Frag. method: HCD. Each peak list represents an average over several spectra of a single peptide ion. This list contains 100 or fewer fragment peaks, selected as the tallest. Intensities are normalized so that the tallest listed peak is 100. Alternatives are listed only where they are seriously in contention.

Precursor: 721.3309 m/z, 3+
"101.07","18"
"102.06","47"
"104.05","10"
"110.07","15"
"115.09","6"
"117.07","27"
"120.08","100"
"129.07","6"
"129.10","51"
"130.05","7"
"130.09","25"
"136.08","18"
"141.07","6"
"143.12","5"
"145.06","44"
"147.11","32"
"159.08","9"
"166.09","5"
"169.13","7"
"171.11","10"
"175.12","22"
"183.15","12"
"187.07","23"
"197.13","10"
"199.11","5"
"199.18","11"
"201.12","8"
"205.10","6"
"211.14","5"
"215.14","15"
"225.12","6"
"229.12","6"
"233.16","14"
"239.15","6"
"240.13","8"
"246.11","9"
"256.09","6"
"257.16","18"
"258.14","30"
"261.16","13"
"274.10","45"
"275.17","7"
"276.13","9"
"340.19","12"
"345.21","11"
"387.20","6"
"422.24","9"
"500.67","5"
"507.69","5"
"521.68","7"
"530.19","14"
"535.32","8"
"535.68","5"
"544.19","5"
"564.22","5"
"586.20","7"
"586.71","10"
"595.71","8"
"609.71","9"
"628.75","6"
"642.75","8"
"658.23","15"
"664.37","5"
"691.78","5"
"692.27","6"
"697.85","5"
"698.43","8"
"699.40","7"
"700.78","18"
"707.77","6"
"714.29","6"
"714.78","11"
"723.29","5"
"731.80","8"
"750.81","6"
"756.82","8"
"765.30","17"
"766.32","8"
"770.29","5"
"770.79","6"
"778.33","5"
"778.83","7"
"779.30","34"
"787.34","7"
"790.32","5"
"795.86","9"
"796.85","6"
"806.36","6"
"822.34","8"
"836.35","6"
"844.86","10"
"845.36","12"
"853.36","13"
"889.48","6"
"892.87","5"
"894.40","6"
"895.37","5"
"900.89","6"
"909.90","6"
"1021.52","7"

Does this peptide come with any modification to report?
Yes, as follows: oxidation on M6 and oxidation on M11.

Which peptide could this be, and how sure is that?
SGEIDM(+15.99)TYNNM(+15.99)PIELFQK (99%)

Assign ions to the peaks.
147.11 = y1, 275.17 = y2, 422.24 = y3, 535.32 = y4, 664.37 = y5, 145.06 = b2, 274.10 = b3, 129.10 = y1-H2O, 130.09 = y1-NH3, 257.16 = y2-H2O, 258.14 = y2-NH3, 697.85 = y11-H2O++, 256.09 = b3-H2O, 117.07 = a2, 246.11 = a3, 340.19 = internal PIE, 101.07 = imm(Q), 102.06 = imm(E), 104.05 = imm(M), 120.08 = imm(F), 136.08 = imm(Y)

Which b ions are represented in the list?
b2 and b3.

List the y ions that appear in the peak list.
y1, y2, y3, y4 and y5.

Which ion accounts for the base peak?
Ion imm(F) is the peak at m/z 120.08: the immonium ion of phenylalanine.

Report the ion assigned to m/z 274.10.
The identity of the m/z 274.10 peak is b3: the first 3 residues (SGE), charge 1+.